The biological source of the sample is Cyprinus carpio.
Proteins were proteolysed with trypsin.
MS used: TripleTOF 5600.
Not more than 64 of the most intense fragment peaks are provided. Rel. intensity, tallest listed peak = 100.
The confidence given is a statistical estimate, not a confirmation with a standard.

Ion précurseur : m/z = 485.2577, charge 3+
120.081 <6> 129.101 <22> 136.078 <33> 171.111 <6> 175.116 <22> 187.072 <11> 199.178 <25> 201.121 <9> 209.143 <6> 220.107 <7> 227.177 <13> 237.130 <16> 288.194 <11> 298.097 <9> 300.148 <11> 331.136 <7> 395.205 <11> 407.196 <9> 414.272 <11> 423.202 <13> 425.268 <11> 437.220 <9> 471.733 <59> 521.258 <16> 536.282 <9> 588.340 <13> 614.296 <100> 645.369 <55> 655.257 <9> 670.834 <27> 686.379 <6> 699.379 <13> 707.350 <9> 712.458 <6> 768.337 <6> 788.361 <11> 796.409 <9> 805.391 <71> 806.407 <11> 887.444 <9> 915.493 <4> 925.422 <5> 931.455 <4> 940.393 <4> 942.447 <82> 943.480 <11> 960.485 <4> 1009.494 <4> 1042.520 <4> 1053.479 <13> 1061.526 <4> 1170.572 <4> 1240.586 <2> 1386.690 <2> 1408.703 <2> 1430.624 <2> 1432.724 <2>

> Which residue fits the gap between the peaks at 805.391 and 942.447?
Taking the difference yields 137.056, in agreement with histidine (H), residue mass 137.059.

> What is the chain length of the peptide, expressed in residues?
Residues: 13.

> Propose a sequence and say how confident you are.
LLGEVHC(cam)GSNVLR
Probability correct: 99%

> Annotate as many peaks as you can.
* 171.111 = internal-LG
* 175.116 = y_1
* 199.178 = a_2
* 227.177 = b_2
* 471.733 = y_8 2+
* 521.258 = y_9 2+
* 588.340 = y_5
* 614.296 = y_11 2+
* 645.369 = y_6
* 670.834 = y_12 2+
* 788.361 = y_7-NH3
* 805.391 = y_7
* 925.422 = y_8-NH3
* 942.447 = y_8
* 1170.572 = y_10

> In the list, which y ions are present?
y1, y5, y6, y7, y8, y9, y10, y11 and y12.

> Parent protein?
protein-arginine deiminase (A0A8C2B7P1), residues 675 to 687 (not unique: other genes encoding it, 33).